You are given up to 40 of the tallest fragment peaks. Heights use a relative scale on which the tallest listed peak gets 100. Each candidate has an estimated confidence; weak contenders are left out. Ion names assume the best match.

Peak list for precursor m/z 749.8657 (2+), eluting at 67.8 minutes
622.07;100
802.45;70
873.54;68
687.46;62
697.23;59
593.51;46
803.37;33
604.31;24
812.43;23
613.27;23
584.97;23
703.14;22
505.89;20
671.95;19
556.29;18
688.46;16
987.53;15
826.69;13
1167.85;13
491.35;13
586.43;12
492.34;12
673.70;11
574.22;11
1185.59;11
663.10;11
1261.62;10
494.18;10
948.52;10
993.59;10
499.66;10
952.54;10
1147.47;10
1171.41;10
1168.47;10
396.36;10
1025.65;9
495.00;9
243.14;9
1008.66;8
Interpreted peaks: y4+ (491.35), y6+ (687.46), y7+ (802.45), y8+ (873.54), y9+ (987.53), y11+ (1185.59), y11++ (593.51), y12++ (622.07), b7+ (697.23), b8+ (812.43), b10+ (1008.66), b11+ (1168.47), b5-H2O+ or y9++ (494.18), y6+ 13C (688.46), y7+ 13C (803.37)
Interpretation: [+27.9949]-EVGPTNADPVC[+57.0215]LAK
Posterior probability: 0.85
Close rivals: anything else (0.15)
Molecular formula: C63H103N17O23S | Calculated monoisotopic mass: 1497.7133 Da | Error: +2.3 ppm | Backbone bonds with an ion: 8 of 13 | Order taken from the database: E1-V2, P4-T5, P9-V10, L12-K14

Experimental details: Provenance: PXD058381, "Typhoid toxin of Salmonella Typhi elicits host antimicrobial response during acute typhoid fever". Taxonomy: Homo sapiens. Sample conditions: material: blood plasma, immunodepleted of 14 abundant proteins. The proteins were cleaved with trypsin. The instrument in this experiment was LTQ Orbitrap Elite; ions were fragmented by CID. Expect fragment mass errors of up to 0.5 m/z.